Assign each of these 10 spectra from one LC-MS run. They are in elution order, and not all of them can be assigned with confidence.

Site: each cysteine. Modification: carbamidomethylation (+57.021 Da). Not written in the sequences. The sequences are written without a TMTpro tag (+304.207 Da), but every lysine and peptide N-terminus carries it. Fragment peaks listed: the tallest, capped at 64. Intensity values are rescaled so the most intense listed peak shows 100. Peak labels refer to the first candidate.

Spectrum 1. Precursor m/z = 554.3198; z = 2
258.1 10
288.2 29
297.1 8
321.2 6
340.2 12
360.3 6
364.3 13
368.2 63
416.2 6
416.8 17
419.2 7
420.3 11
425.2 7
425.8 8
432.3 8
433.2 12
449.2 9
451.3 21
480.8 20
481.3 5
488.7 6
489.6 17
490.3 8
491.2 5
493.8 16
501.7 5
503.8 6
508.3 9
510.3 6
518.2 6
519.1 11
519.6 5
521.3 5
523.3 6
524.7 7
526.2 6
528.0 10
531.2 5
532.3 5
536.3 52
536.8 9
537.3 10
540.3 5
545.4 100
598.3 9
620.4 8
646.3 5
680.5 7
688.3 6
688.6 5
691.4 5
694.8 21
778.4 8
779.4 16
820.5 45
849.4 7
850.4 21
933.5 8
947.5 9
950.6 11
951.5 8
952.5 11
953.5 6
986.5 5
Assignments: y(2) at 288.2, y(6) at 688.3, b(1) at 420.3, b(2) at 521.3, b(3) at 620.4, b(4) at 691.4, b(5) at 820.5, b(6) at 933.5, parent-H2O++ at 545.4
Peptide matches:
  DTVAELR (confidence 0.75)
Measured neutral mass: 1106.625 Da

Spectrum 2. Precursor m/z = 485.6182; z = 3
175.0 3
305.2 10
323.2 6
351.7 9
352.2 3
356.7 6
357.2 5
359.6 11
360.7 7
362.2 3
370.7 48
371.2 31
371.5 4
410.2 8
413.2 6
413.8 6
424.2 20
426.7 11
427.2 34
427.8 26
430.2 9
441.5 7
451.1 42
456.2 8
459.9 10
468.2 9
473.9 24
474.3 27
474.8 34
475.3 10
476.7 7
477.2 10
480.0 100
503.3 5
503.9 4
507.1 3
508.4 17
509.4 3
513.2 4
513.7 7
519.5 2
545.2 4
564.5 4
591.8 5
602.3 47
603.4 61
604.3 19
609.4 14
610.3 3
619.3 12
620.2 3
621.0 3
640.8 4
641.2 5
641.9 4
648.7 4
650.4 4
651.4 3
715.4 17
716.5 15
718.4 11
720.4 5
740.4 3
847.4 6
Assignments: no assignments
Peptide matches: unidentified
Measured neutral mass: 1453.833 Da

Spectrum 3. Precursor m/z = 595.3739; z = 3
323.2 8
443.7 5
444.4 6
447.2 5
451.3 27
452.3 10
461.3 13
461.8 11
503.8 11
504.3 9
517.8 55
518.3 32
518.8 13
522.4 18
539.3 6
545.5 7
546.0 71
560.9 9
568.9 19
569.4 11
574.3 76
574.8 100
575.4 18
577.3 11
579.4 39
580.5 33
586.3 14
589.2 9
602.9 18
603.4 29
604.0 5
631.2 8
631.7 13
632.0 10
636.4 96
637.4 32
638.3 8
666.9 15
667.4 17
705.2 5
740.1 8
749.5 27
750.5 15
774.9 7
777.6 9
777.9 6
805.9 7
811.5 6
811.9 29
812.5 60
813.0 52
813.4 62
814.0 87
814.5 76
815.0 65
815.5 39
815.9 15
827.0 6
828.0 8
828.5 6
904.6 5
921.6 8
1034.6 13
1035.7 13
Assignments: no assignments
Peptide matches: unknown
Measured neutral mass: 1783.100 Da

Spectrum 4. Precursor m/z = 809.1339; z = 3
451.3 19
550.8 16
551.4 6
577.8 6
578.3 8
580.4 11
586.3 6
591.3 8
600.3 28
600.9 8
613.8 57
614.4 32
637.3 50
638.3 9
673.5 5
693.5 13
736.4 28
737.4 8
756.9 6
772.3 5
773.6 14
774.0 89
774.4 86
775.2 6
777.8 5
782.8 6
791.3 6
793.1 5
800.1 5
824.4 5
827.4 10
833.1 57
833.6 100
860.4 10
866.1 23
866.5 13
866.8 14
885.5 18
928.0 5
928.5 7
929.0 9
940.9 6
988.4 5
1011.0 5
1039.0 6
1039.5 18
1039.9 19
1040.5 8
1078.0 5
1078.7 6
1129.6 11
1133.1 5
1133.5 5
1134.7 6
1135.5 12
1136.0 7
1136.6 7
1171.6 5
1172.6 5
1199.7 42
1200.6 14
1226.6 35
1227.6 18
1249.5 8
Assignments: y(7) at 673.5, y(9) at 885.5, y(11) at 1129.6, y(12) at 1226.6, y(12)++ at 613.8, b(8)++ at 550.8, b(9) at 1199.7, b(9)++ at 600.3, b(9) isotope at 1200.6, y(12) isotope at 1227.6
Peptide matches:
  ARPAEGLTVPPFVLAIGEGAR (confidence 0.30)
Measured neutral mass: 2424.380 Da

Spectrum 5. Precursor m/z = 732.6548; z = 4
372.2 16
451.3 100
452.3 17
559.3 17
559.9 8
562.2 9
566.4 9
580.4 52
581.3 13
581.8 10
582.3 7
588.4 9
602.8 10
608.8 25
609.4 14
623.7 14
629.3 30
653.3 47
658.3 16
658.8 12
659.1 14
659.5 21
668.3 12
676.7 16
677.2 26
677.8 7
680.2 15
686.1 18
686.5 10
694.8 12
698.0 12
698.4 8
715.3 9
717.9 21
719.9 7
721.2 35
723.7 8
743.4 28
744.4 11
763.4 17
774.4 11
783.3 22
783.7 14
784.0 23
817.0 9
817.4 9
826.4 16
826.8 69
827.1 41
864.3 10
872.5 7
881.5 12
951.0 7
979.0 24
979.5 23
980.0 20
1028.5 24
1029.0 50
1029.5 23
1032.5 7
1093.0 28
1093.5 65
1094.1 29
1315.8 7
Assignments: no assignments
Peptide matches: no peptide assigned
Measured neutral mass: 2926.590 Da

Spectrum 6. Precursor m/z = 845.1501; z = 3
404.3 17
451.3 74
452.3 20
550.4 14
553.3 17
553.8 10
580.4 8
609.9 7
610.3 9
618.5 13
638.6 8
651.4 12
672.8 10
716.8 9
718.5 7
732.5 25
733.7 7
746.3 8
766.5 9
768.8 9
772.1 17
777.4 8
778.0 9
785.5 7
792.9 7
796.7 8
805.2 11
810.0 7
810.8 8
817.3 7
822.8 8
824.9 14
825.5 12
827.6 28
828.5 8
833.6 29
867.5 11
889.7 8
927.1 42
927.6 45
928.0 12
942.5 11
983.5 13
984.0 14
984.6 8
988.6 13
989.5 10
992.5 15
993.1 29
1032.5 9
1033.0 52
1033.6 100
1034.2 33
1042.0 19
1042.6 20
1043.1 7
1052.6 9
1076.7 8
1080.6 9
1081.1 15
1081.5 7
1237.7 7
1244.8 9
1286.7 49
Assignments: no assignments
Peptide matches: no peptide assigned
Measured neutral mass: 2532.428 Da

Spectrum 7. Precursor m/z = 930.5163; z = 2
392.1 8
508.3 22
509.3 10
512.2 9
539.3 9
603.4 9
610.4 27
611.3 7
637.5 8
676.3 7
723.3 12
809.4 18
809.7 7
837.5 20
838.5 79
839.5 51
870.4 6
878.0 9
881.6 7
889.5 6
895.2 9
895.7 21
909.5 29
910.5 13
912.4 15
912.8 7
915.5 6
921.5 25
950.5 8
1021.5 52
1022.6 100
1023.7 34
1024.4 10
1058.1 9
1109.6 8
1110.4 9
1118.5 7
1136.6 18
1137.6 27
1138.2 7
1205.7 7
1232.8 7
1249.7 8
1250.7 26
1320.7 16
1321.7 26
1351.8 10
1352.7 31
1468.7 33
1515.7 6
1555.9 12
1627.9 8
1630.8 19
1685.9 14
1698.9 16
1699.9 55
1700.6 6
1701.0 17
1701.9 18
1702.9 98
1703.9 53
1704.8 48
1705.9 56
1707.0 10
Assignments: no assignments
Peptide matches: unidentified
Measured neutral mass: 1859.018 Da

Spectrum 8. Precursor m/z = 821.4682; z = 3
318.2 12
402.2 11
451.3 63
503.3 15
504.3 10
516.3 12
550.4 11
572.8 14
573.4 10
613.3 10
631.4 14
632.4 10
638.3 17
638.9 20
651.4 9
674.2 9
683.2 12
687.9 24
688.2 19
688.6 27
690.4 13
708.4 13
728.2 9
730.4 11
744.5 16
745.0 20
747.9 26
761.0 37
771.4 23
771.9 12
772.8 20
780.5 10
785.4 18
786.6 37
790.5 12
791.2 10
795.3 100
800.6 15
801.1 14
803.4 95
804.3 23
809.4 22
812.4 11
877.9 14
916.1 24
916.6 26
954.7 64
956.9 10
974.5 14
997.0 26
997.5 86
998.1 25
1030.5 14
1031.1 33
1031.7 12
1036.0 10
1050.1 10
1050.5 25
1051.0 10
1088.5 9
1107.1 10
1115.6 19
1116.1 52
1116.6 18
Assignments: no assignments
Peptide matches: none found
Measured neutral mass: 2461.383 Da

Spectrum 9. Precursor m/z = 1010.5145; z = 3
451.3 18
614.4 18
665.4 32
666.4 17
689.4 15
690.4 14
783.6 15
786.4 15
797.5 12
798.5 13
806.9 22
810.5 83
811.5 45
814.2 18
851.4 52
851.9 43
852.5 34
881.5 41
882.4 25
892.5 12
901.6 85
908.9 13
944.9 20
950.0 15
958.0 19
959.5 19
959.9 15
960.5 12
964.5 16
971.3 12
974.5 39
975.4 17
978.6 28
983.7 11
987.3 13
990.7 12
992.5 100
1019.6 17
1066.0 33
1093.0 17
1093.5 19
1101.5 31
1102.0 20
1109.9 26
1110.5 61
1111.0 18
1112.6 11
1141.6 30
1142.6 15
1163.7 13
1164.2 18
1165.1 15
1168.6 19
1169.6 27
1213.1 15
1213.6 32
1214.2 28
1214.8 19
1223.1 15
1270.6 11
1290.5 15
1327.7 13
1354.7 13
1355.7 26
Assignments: no assignments
Peptide matches: unidentified
Measured neutral mass: 3028.522 Da

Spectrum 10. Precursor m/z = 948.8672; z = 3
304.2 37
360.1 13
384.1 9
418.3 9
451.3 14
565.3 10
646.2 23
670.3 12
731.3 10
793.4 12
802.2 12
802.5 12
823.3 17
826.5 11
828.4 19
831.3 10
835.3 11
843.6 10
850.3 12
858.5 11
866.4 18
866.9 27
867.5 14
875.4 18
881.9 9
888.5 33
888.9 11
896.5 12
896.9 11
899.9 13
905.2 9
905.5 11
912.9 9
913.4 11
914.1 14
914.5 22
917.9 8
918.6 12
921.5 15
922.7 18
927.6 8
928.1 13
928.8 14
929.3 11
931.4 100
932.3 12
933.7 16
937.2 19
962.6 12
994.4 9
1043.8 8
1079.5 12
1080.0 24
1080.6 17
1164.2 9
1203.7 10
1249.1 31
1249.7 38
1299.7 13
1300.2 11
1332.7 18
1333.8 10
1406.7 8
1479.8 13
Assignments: no assignments
Peptide matches: unidentified
Measured neutral mass: 2843.580 Da

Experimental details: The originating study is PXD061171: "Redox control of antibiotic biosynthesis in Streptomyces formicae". Origin (species): Streptomyces formicae. Sample details: material: whole-cell biomass; medium: SFM agar; time: 5 days growth. Enzyme: trypsin. Instrument used: Orbitrap Eclipse. Fragmentation used: CID. Fragment m/z values are accurate only to about 0.5.